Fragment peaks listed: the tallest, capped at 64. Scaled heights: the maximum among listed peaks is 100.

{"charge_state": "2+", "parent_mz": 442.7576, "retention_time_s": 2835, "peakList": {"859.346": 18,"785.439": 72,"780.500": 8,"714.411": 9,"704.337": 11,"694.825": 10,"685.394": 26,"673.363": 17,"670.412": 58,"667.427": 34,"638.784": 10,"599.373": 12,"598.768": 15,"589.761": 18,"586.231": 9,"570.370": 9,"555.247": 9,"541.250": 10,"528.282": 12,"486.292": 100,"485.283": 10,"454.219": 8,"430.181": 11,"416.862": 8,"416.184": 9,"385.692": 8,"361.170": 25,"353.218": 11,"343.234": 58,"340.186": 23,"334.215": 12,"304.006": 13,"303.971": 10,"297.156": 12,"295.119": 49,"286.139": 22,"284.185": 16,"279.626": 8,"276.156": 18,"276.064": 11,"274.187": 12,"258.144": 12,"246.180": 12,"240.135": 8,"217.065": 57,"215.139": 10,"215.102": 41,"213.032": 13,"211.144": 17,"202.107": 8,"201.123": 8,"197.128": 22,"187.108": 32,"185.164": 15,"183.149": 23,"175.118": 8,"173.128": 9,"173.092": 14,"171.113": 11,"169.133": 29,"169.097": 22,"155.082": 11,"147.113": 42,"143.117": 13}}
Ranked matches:
- VDALPLEK (prob. 99%)
Modified residues: none
Calculated monoisotopic mass: 883.5015 Da
Bond coverage: 6 of 7
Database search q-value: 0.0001
Taxon: Bos taurus
Annotated peaks:
m/z 147.113: y1
m/z 187.108: a2
m/z 215.102: b2
m/z 258.144: a3
m/z 276.156: y2
m/z 286.139: b3
m/z 340.186: internal PLE
m/z 486.292: y4
m/z 599.373: y5
m/z 670.412: y6
m/z 785.439: y7

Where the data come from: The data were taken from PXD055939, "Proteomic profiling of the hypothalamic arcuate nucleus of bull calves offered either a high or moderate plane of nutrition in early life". The sample analysed here came from Bos taurus. Sample details: material: hypothalamic arcuate nucleus. The enzyme used for digestion was trypsin. MS/MS on Q Exactive HF, fragmentation by HCD.